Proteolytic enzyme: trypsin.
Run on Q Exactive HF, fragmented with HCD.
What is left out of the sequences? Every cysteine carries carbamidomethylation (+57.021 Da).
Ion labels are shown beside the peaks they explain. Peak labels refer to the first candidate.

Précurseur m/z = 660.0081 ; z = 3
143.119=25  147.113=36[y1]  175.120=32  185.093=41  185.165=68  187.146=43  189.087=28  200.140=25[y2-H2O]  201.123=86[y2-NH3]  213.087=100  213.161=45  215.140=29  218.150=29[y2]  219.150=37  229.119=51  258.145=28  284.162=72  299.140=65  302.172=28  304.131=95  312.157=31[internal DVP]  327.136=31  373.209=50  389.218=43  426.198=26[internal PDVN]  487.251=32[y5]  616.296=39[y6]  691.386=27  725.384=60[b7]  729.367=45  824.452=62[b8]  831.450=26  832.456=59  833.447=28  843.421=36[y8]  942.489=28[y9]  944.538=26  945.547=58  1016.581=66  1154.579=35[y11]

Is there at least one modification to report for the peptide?
Modifications to report: none.

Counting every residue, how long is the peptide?
Residues: 19.

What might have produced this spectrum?
GPKVDIDVPDVNIEGPDAK
Match confidence: confident
Looks chimeric with: TSIAIDTIINQK (2+, m/z 658.87): b2 189.087, b3 302.172, b4 373.209, y3 389.218, y8 944.538